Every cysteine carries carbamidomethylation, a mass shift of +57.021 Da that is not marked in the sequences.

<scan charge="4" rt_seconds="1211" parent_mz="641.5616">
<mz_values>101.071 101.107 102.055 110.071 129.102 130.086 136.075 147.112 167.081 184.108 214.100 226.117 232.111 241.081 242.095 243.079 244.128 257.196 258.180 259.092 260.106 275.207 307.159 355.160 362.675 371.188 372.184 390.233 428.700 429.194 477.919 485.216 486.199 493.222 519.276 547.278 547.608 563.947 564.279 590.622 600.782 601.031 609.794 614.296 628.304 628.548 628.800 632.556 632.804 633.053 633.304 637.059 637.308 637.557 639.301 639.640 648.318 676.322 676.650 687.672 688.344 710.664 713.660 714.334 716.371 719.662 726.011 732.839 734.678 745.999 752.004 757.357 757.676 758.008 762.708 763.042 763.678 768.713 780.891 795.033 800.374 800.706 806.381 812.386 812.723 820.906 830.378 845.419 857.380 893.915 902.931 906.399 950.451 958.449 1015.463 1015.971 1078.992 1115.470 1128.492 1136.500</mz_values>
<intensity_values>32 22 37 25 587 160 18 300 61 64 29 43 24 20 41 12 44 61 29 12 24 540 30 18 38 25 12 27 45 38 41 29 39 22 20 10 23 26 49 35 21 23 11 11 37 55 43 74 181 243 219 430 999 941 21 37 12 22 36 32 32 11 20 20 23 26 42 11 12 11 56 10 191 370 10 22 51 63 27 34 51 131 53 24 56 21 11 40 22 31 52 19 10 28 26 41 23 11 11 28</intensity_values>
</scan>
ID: QMKDKQDEEQRLKEEEEDKK
Assignment confidence: 99%
PTMs: none; Elemental formula: C104H175N31O42S; Theoretical neutral mass: 2562.2232 Da; Share of listed intensity explained: 69%; Cleavages seen: 14 of 19; Taxon: Homo sapiens
Annotation:
a1: 101.071
Imm-K: 101.107
Imm-E: 102.055
y1-H2O: 129.102
y1-NH3: 130.086
y1: 147.112
a2: 232.111
int. EE-H2O: 241.081
b2-H2O: 242.095
b2-NH3: 243.079
int. KD: 244.128
y2-H2O: 257.196
y2-NH3: 258.180
int. EE: 259.092
b2: 260.106
y2: 275.207
b5-H2O^2+: 307.159
b6-H2O^2+: 371.188
int. DKQ: 372.184
y3: 390.233
b7-H2O^2+: 428.700
b7-NH3^2+: 429.194
y11^3+: 477.919
b4-H2O: 485.216
b4-NH3: 486.199
b8-H2O^2+: 493.222
y4: 519.276
y13^3+: 563.947
y13^3+ 13C: 564.279
b5-NH3: 614.296
parent-H2O^4+: 637.059
parent-NH3^4+: 637.308
parent-NH3^4+ 13C: 637.557
b15^3+: 639.301
b15^3+ 13C: 639.640
y5: 648.318
y16^3+: 687.672
y11^2+: 716.371
y17^3+: 726.011
b18^3+: 763.678
y18^3+: 768.713
y12^2+: 780.891
b19^3+: 806.381
y19^3+: 812.386
y19^3+ 13C: 812.723
b13-NH3^2+: 820.906
y13^2+: 845.419
b7-NH3: 857.380
y14-H2O^2+: 893.915
y14^2+: 902.931
y7: 906.399
b15^2+: 958.449
b17-NH3^2+: 1078.992
b9-NH3: 1115.470
b18-NH3^2+: 1136.500

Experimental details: Sampled organism(s): Homo sapiens. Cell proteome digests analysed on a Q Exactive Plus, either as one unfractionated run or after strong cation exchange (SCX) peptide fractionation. The digestion used trypsin. Acquired with HCD fragmentation.